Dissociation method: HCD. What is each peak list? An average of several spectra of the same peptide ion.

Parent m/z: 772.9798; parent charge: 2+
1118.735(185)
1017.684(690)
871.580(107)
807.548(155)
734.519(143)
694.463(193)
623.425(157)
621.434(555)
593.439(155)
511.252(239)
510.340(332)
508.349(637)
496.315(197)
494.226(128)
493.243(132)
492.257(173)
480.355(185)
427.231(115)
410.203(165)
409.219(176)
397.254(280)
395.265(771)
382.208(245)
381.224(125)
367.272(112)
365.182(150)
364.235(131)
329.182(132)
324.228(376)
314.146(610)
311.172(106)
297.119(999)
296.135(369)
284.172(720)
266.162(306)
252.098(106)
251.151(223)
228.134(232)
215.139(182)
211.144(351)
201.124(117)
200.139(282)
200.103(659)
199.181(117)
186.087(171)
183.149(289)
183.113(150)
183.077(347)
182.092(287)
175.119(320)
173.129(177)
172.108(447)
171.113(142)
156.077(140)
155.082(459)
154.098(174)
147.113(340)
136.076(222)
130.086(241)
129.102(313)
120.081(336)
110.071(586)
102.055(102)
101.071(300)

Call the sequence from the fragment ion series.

In neutral form, the 2+ precursor at m/z 772.9798 has a mass of 1543.945 Da.

From a start of water plus a proton (19.018), the y ions read from the C-terminal end:
y1 147.113: +128.095 = K
y2 284.172: +137.059 = H
y3 397.254: +113.082 = L/I
y4 510.340: +113.086 = L/I
y5 623.425: +113.085 = L/I
y6 694.463: +71.038 = A
y7 807.548: +113.085 = L/I
y9 1017.684: +210.136 = a mass that would fit L/I + P
y10 1118.735: +101.051 = T
Taking the last y ion from MH+ leaves 426.22 = a stretch of undetermined residues

Series: b; read from: N-terminus; start: a proton (1.007):
b2 200.103: +199.096 = a mass that would fit A + Q
b3 314.146: +114.043 = N
b4 427.231: +113.085 = L/I

Together the steps give <gap 199.096>NLT<gap 210.136>LALLLHK, with each open stretch written as its mass. L stands for leucine or isoleucine, which have the same mass.

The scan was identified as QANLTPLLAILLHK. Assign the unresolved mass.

The gap of 199.096 is QA, calculated 199.096.
The gap of 210.136 is PL, calculated 210.137.
Total: 1543.945 Da calculated, 1543.945 Da from the precursor.

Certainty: 99%
Marked peaks:
  147.113 y1
  284.172 y2
  397.254 y3
  510.340 y4
  623.425 y5
  694.463 y6
  807.548 y7
  1017.684 y9
  1118.735 y10
  200.103 b2
  314.146 b3
  427.231 b4
  129.102 y1-18
  130.086 y1-17
  266.162 y2-18
  182.092 b2-18
  183.077 b2-17
  296.135 b3-18
  297.119 b3-17
  409.219 b4-18
  410.203 b4-17
  511.252 b5-17
  101.071 a1
  172.108 a2
  183.149 internal PL-28
  186.087 internal AN
  200.139 internal NL-28
  211.144 internal PL
  215.139 internal LT
  228.134 internal NL
  251.151 internal LH
  311.172 internal NLT-18
  324.228 internal PLL
  329.182 internal NLT
  364.235 internal LLH
  395.265 internal PLLA
  508.349 internal PLLAI
  621.434 internal PLLAIL
  110.071 H immonium